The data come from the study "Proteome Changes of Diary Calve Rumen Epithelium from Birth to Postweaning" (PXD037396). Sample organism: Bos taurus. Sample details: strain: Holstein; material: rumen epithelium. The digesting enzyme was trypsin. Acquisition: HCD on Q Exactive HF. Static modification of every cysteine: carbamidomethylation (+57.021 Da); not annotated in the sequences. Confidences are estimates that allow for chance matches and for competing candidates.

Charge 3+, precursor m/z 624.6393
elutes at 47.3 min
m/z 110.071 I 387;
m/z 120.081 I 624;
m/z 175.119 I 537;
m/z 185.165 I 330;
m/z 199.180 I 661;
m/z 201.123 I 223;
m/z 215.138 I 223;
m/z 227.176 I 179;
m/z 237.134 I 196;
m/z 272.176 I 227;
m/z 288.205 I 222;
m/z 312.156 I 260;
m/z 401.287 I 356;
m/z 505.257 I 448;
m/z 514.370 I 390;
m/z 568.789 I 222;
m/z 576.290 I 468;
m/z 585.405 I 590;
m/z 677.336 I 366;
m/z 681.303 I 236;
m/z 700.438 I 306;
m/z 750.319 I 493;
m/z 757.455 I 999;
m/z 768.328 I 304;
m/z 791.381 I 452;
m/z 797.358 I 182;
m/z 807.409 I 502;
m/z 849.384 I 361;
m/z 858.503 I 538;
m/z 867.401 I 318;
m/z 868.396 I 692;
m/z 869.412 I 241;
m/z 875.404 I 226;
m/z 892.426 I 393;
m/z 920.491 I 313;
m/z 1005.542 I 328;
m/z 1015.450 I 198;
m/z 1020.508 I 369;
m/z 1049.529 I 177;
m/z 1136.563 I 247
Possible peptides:
  HVEWESVLTNTAGCLR (secure)
Formula: C80H126N24O26S | Precursor mass error: -1.9 ppm | Bonds covered: 11 of 15 | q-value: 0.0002 | Species: Bos taurus
Peak assignments: y1 at 175.119, y2 at 288.205, y4 at 505.257, y5 at 576.290, y6 at 677.336, y7 at 791.381, y8 at 892.426, b2 at 237.134, b5 at 681.303, b6 at 768.328, b7 at 867.401, y8-NH3 at 875.404, b6-H2O at 750.319, b7-H2O at 849.384, Imm-H at 110.071